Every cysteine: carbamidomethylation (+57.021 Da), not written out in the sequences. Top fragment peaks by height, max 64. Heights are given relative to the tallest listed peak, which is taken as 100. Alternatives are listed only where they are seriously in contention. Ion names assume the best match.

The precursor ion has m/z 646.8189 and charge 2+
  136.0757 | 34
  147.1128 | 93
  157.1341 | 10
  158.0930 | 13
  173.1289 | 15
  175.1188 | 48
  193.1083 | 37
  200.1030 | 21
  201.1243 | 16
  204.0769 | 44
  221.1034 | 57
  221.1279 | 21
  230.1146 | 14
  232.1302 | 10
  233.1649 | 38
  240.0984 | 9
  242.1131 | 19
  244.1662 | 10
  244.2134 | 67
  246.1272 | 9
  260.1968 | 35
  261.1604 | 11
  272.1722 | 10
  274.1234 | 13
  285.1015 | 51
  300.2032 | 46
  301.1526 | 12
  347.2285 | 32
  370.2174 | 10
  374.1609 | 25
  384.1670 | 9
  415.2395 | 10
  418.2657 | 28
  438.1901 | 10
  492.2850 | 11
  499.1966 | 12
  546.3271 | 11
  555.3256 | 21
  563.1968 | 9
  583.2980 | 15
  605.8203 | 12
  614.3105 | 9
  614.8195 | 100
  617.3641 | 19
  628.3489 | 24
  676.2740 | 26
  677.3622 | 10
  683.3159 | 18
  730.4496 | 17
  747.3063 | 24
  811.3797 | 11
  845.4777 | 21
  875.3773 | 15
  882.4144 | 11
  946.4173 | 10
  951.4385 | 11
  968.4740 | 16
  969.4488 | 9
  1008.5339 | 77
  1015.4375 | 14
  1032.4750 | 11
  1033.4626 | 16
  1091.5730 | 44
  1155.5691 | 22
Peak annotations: 147.1128 = y1, 260.1968 = y2, 347.2285 = y3, 418.2657 = y4, 546.3271 = y5, 617.3641 = y6, 730.4496 = y7, 845.4777 = y8, 1008.5339 = y9, 1155.5691 = y10, 285.1015 = b2, 563.1968 = b4, 676.2740 = b5, 747.3063 = b6, 374.1609 = b6^2+, 875.3773 = b7, 438.1901 = b7^2+, 946.4173 = b8, 1091.5730 = y10-64, 221.1034 = b2-64, 384.1670 = b3-64, 499.1966 = b4-64, 683.3159 = b6-64, 811.3797 = b7-64, 882.4144 = b8-64, 969.4488 = b9-64, 1015.4375 = b9-18, 614.8195 = p-64^2+, 136.0757 = Y immonium
Peptide call: HM(ox)YDIAQASLK [0.99]
Modified residues: oxidation on M2
Molecular formula: C56H89N15O18S
Error: +0.1 ppm
Intensity explained: 56%
Bond coverage: 10 of 10
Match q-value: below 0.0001
Source protein: Heat shock protein 70, putative (EHI_198320, C4MA95)
Position in protein: 135-145
Order taken from the database: none

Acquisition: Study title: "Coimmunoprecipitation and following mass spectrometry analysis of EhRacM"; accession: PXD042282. Source species: Entamoeba histolytica HM-1:IMSS. Sample details: strain: HM-1:IMSS; material: trophozoites; genotype: empty vector (pEhEx-HA mock); treatment: DSP crosslinking; medium: BIS medium; extract: anti-HA co-immunoprecipitation eluate. Proteolysis was carried out with trypsin. Which instrument? Orbitrap Fusion Lumos.